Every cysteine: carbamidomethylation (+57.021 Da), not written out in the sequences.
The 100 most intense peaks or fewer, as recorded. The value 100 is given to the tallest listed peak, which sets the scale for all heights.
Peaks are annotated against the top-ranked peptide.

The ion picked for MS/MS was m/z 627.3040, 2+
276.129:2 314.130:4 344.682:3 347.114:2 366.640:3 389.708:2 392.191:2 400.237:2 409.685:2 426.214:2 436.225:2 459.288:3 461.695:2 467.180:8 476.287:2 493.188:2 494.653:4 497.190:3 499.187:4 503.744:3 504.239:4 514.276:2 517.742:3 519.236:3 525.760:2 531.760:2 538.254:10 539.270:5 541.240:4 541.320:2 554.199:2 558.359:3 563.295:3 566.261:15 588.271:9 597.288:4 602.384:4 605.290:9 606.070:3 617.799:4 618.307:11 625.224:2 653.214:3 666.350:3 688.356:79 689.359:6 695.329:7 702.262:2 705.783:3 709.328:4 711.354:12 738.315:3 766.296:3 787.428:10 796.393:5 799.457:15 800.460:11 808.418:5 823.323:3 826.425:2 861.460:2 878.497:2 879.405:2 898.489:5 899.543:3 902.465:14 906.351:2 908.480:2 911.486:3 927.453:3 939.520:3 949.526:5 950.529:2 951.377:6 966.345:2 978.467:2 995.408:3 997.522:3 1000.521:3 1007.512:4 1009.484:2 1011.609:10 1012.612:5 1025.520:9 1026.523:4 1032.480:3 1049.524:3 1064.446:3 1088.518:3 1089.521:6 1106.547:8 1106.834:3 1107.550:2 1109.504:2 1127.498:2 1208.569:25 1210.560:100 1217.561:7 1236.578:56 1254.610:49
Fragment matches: 344.682 y6^2+ | 476.287 y4 | 566.261 b5 | 618.307 precursor-H2O^2+ | 688.356 y6 | 689.359 y6 isotope | 787.428 y7 | 879.405 b8 | 902.465 y8 | 1032.480 y9-NH3 | 1049.524 y9 | 1088.518 y10-H2O | 1089.521 y10-NH3 | 1106.547 y10 | 1107.550 y10 isotope
Suggested sequence: FGFDVPDTLSR (prob. 0.99)
Mods: none
Elemental formula: C57H84N14O18
Organism: Periconia digitata
Measured neutral mass: 1252.593 Da
Residues whose order the peaks leave open: P6-D7, L9-R11

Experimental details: Biological source: Periconia digitata. Proteolysis was carried out with trypsin. The experiment used timsTOF Pro as its mass spectrometer.